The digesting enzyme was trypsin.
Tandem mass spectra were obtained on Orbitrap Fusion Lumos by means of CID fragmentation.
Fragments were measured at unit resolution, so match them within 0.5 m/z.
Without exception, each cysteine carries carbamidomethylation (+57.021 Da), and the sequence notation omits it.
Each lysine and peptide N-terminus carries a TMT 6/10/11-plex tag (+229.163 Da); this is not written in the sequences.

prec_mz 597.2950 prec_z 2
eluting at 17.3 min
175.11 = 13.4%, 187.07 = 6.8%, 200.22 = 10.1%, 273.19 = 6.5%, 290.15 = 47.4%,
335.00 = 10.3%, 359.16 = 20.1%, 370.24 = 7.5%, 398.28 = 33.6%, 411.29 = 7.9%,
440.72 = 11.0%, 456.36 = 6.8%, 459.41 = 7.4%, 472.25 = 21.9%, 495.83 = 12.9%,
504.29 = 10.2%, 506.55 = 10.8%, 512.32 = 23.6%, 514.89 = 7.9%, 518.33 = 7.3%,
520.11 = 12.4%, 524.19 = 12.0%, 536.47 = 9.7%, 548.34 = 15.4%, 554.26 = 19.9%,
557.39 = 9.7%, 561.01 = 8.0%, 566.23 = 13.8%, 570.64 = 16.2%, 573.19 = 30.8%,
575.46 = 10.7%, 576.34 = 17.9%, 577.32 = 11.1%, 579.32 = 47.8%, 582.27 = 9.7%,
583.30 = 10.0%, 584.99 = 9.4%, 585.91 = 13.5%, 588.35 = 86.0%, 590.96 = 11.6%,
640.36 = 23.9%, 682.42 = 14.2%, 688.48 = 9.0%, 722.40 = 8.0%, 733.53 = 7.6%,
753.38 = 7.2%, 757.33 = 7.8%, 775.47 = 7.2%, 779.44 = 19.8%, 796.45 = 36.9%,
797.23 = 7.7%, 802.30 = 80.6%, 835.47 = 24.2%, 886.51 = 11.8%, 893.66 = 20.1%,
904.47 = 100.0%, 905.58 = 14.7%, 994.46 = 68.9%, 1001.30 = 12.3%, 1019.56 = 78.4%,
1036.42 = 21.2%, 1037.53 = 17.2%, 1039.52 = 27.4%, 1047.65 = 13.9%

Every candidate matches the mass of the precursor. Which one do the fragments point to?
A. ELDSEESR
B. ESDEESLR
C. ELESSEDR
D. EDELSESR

The answer is C.

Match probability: 95%
Marked peaks: y1 175.11, y2 290.15, y6 722.40, y7 835.47, b1 359.16, b2 472.25, b4 688.48, b5 775.47, b6 904.47, b7 1019.56, y2-NH3 273.19, y5-NH3 576.34, b3-H2O 583.30, b5-H2O 757.33, b6-H2O 886.51, a3 573.19, prec-H2O++ 588.35, b6 M+1 905.58